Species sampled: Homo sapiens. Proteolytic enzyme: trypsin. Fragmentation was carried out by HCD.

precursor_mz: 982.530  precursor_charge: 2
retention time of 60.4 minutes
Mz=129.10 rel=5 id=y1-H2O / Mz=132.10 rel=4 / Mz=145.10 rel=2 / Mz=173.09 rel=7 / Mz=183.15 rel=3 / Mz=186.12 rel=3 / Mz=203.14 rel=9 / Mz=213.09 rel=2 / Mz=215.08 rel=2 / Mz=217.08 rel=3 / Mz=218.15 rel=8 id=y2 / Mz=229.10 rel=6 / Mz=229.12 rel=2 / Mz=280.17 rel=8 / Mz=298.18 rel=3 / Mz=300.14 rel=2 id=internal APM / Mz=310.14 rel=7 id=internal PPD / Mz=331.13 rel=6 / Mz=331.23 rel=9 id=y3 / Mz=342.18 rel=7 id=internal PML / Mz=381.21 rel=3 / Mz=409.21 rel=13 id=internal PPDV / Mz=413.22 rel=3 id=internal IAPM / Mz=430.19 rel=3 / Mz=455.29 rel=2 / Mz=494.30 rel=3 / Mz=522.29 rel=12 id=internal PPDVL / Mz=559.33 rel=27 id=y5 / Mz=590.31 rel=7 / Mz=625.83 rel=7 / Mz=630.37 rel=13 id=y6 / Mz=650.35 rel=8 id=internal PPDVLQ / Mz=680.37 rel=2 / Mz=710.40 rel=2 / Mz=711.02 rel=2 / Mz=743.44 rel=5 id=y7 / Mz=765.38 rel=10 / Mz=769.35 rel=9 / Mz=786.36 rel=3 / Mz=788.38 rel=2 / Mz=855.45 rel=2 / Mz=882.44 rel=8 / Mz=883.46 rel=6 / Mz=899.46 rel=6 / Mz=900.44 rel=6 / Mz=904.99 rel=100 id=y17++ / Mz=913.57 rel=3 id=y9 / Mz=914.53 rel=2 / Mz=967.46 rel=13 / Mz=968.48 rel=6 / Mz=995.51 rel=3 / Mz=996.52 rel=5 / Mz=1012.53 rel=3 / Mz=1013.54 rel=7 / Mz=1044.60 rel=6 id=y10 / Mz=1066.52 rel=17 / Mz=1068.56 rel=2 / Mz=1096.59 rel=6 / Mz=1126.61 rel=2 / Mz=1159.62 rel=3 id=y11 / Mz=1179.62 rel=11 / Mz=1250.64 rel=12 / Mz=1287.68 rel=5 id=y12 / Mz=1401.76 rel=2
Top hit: [Acetyl]-IPPDVLQDMAVIAPMLAK
Chance of being right: 90%
Mods: acetylation on the N-terminus
Chemical formula: C89H150N20O25S2
Monoisotopic mass: 1963.0522 Da
Explained intensity: 50%
Bond coverage: 10 of 17
Protein match: Protein-tyrosine sulfotransferase 1 (TPST1, O60507)
Species: Homo sapiens
Observed mass: 1963.045 Da
Residues the ladder does not order: P2-L6, A10-V11, P14-M15, A17-K18